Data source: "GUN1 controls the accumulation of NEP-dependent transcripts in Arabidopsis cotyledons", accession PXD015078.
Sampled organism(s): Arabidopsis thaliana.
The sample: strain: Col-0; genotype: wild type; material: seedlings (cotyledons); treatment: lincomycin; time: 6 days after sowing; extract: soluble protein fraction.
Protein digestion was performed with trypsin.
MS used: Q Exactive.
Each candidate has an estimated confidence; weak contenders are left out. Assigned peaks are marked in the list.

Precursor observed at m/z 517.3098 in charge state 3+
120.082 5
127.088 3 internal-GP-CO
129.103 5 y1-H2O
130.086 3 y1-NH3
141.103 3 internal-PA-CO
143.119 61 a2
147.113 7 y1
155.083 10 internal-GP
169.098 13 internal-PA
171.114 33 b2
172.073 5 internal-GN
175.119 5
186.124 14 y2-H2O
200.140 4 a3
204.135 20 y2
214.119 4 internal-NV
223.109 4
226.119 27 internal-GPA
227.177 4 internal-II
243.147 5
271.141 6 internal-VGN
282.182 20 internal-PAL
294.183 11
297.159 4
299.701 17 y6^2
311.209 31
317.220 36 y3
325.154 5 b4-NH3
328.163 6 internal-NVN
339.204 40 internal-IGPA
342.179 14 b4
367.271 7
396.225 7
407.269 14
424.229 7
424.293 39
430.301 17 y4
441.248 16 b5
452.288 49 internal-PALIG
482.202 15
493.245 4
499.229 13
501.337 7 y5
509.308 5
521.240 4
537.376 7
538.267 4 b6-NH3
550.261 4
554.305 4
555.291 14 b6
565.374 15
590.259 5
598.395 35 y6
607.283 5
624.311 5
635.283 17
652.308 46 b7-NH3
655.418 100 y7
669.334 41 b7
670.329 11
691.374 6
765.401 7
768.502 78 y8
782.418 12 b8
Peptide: AVGNVNNIIGPALIGK
Assignment confidence: 99%
Modified residues: none; Formula: C69H120N20O20; Monoisotopic mass: 1548.8988 Da; Mass error: +5.7 ppm; Intensity explained: 75%; Bonds covered: 13 of 15; Order not shown by the fragments: A1-V2, G3-N4